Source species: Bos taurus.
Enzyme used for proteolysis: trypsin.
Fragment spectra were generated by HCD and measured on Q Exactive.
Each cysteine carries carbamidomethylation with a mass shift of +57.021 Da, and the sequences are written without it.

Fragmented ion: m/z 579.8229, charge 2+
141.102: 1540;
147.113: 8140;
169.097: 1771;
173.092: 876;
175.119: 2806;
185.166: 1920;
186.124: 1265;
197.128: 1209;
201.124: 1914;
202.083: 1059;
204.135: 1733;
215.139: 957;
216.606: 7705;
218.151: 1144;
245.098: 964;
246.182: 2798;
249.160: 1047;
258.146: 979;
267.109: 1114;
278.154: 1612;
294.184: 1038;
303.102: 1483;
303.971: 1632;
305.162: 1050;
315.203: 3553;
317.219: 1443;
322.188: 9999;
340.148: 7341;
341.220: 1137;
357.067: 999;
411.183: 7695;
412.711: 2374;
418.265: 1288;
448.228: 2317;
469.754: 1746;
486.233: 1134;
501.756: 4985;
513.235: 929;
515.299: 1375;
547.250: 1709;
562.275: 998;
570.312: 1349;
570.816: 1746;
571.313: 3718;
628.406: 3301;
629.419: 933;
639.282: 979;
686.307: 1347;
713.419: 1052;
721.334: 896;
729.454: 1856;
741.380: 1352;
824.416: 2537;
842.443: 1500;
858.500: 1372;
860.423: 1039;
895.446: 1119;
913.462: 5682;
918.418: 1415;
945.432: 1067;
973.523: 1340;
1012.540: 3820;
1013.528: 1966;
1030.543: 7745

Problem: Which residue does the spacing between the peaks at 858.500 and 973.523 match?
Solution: Observed 115.023, residue mass 115.027, matched to aspartate (D).

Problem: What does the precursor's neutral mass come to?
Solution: Neutral mass = 2 × (m/z − 1.00728) = 1157.631 Da.

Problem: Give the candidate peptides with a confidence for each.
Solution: KGDETPLTAVK (prob. 99%)

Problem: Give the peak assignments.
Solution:
147.113,y1
246.182,y2
317.219,y3
418.265,y4
628.406,y6
729.454,y7
858.500,y8
973.523,y9
1030.543,y10
186.124,b2
741.380,b7
913.462,b9
1012.540,b10
169.097,b2-17
513.235,b5-18
824.416,b8-18
412.711,b8-18(2+)
895.446,b9-18
448.228,b9-18(2+)
570.816,precursor-18(2+)
571.313,precursor-17(2+)
173.092,TA internal
197.128,LT-18 internal
215.139,LT internal